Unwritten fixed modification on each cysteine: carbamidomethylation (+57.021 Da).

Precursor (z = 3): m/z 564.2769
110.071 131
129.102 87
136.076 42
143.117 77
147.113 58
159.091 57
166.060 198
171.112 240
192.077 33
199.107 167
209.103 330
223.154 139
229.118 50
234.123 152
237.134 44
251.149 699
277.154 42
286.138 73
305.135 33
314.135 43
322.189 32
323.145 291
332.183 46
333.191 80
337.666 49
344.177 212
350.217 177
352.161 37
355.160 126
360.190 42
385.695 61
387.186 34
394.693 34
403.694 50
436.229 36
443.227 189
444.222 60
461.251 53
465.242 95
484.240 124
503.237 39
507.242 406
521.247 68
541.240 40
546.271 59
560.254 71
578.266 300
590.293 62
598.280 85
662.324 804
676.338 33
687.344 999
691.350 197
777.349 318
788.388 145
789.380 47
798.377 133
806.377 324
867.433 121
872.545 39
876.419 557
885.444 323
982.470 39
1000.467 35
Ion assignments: 147.113: y1 | 333.191: y2 | 461.251: y3 | 590.293: y4 | 687.344: y5 | 344.177: y5 2+ | 788.388: y6 | 885.444: y7 | 443.227: y7 2+ | 1000.467: y8 | 209.103: b2 | 323.145: b3 | 521.247: b5 | 578.266: b6 | 691.350: b7 | 806.377: b8 | 403.694: b8 2+ | 129.102: y1-H2O | 444.222: y3-NH3 | 385.695: y6-H2O 2+ | 867.433: y7-H2O | 982.470: y8-H2O | 676.338: y12-NH3 2+ | 305.135: b3-H2O | 503.237: b5-H2O | 560.254: b6-H2O | 337.666: b7-NH3 2+ | 143.117: internal GI-CO | 171.112: internal GI | 199.107: internal PT | 229.118: internal ID | 286.138: internal GID | 314.135: internal DPT | 355.160: internal PEQ | 387.186: internal TGID | 484.240: internal PTGID | 541.240: internal PEQW | 110.071: Imm-H | 159.091: Imm-W
Likeliest peptide: AHNPTGIDPTPEQWK, probability 99%
Modified residues: none; Chemical formula: C75H111N21O24; Error: -1.3 ppm; Explained intensity: 56%; Observed mass: 1689.809 Da; Cleavage: one end was not made by the enzyme; Order not fixed by the main ion series: A1-H2, P4-T5

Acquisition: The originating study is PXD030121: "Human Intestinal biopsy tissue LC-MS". The material is from Homo sapiens. The sample: material: colon biopsy tissue; clinical group: severe ulcerative colitis; treatment: none (no infliximab history). Digestion was done with trypsin. Peptides were fragmented with HCD and the spectra were recorded on Orbitrap Exploris 480.